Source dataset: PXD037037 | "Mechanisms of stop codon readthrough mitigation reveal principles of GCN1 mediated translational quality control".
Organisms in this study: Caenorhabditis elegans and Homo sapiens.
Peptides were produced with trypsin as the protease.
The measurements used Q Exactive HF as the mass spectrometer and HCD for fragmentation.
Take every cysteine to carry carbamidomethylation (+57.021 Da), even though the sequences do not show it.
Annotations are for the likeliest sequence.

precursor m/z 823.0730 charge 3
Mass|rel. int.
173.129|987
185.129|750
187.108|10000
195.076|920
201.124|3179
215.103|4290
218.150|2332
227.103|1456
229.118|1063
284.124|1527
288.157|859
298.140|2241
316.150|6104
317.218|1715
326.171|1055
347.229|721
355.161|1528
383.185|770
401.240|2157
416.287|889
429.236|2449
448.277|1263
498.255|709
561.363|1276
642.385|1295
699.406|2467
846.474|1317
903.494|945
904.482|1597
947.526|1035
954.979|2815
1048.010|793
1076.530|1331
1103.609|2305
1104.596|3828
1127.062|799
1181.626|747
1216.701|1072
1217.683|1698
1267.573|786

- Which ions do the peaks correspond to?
  218.15: y2, 317.22: y3, 416.29: y4, 642.39: y6, 699.41: y7, 846.47: y8, 947.53: y9, 1181.63: y11, 954.98: y18++, 1048.01: y19++, 1076.53: y20++, 1127.06: y21++, 215.10: b2, 316.15: b3, 201.12: y2-NH3, 298.14: b3-H2O, 355.16: b4-H2O, 187.11: a2, 288.16: a3, 227.10: internal PE, 229.12: internal EV, 284.12: internal GPE, 326.17: internal PEV

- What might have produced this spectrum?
  * DVTGWGENDRGVSFTFGPEVVAK (very strong)

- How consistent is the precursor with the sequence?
  The computed m/z is 823.0678; the error is therefore +6.3 ppm.